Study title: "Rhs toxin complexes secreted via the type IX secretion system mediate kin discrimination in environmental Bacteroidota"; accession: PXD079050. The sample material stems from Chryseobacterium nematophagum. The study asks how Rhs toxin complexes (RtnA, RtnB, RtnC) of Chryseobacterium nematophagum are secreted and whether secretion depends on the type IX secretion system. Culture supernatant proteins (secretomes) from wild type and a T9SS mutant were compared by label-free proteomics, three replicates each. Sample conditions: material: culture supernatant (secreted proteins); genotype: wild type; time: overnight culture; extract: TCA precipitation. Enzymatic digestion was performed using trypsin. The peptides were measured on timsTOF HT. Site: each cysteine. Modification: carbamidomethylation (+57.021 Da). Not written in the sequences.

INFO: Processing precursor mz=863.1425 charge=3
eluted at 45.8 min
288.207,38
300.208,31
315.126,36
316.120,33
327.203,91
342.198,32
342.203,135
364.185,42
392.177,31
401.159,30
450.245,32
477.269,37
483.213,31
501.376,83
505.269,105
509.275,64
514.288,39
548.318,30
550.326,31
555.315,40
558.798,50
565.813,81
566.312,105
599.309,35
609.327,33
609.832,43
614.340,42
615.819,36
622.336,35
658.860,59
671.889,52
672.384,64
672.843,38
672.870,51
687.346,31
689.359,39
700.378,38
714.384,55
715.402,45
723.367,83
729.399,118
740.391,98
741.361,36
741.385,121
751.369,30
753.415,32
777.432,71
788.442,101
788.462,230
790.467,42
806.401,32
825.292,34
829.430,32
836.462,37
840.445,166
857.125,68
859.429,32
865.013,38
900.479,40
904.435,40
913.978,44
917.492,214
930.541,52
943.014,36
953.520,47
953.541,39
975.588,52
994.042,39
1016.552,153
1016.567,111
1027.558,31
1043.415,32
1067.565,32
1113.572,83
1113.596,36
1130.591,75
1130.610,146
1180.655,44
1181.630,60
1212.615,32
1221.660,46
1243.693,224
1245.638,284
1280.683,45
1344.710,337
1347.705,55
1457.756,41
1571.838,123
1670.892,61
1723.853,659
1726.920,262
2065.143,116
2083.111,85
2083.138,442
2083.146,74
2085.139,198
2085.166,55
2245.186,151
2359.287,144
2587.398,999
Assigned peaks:
int. PTK	327.203
b3	342.203
y8-18^2	450.245
a4	477.269
y4	501.376
b4	505.269
int. PTKVE	555.315
b10^2	558.798
y10^2	565.813
y10^2+i	566.312
y12^2	671.889
b13^2	729.399
y7	788.442
y15^2	829.430
precursor-18^3	857.125
b16^2	900.479
y8	917.492
b8	930.541
y17^2	943.014
y9	1016.567
y10-17	1113.572
y10	1130.610
b22-17^2	1212.615
y11	1243.693
b11	1245.638
b12	1344.710
b14	1571.838
b15	1670.892
y19-18	2065.143
y19	2083.138
y21	2359.287
precursor	2587.398
Assignment: LDIYPTKVEGQ[+0.9840]VINVEGN[+0.9840]DKILK (near certain, 98%)
Modifications: deamidation on Q11 and deamidation on N18
Calculated monoisotopic mass: 2586.3793 Da
Error: +10.2 ppm
Intensity explained: 50%
Backbone bonds with an ion: 13 of 22
Observed mass: 2586.406 Da
Order not fixed by the main ion series: L1-D2, P5-T6, K7-V8, E9-G10, G17-D19, K20-K23